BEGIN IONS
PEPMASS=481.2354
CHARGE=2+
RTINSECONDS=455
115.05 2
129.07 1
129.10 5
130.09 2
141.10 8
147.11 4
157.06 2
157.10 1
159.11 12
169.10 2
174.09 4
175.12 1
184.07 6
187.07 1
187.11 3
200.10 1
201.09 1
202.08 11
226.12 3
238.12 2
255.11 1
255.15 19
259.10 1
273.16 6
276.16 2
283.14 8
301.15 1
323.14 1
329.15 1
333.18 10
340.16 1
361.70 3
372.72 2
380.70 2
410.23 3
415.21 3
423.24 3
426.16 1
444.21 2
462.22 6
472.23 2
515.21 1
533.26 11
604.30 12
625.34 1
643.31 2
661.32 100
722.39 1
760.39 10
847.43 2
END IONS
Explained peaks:
- 147.11: y1
- 276.16: y2
- 333.18: y3
- 462.22: y4
- 533.26: y5
- 604.30: y6
- 661.32: y7
- 760.39: y8
- 380.70: y8^2
- 847.43: y9
- 115.05: b2
- 202.08: b3
- 301.15: b4
- 129.10: y1-H2O
- 130.09: y1-NH3
- 444.21: y4-H2O
- 643.31: y7-H2O
- 415.21: y9-H2O^2
- 184.07: b3-H2O
- 283.14: b4-H2O
- 340.16: b5-H2O
- 174.09: a3
- 273.16: a4
- 472.23: precursor-H2O^2
- 129.07: int GA
- 157.10: int VG
- 159.11: int SV-CO
- 169.10: int SV-H2O
- 187.07: int EG
- 187.11: int SV
- 200.10: int GAA
- 201.09: int AE
- 329.15: int GAAE
Peptide call: GGSVGAAEGEK - very strong, 99%
Formula: C38H64N12O17 | Theoretical neutral mass: 960.4512 Da | Precursor error: +5.2 ppm | Backbone bonds with an ion: 9 of 10 | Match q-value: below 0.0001 | From protein: Acetyl-coenzyme A carboxylase carboxyl transferase subunits beta/alpha (C3Y92_14705, A0A4P6HMF1) | Position in protein: 593-603

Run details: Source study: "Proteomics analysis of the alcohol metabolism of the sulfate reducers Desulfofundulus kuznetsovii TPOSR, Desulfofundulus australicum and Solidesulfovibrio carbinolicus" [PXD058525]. Conditions of this sample: material: cells; genotype: wild type; treatment: electron donor: methanol; dose: 20 mM; medium: sulfate basal medium with cobalt and vitamin B12; time: mid-exponential phase. Digestion protease: trypsin. For these measurements the instrument was Orbitrap Exploris 480 and fragmentation was done by HCD.